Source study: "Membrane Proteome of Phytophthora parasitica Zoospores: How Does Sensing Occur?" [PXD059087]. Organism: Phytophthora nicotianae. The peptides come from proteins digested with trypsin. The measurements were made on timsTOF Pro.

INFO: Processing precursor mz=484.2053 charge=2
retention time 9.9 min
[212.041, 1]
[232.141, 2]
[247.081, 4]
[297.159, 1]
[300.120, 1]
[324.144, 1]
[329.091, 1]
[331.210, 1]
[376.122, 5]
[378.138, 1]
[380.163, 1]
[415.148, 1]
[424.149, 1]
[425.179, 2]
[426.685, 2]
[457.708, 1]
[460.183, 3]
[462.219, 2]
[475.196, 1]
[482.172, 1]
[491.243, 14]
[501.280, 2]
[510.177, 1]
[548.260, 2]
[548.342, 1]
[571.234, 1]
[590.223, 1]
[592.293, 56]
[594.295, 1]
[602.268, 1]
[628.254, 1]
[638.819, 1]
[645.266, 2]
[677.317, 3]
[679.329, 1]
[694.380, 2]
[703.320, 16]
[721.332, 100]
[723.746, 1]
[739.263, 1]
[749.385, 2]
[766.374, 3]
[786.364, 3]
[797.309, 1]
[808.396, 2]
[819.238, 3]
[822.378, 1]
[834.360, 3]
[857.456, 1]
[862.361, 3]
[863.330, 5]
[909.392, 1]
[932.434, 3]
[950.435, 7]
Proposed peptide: DMETC[Carbamidomethyl]VGR [high, 99%]
Modifications: carbamidomethylation on C5; Chemical formula: C36H62N12O15S2; Theoretical neutral mass: 966.3899 Da; Explained intensity: 71%; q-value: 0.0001
Interpreted peaks: 232.141 (y2) | 331.210 (y3) | 376.122 (b3) | 426.685 (y7^2) | 475.196 (precursor-H2O^2) | 491.243 (y4) | 592.293 (y5) | 703.320 (y6-H2O) | 721.332 (y6) | 834.360 (y7-H2O)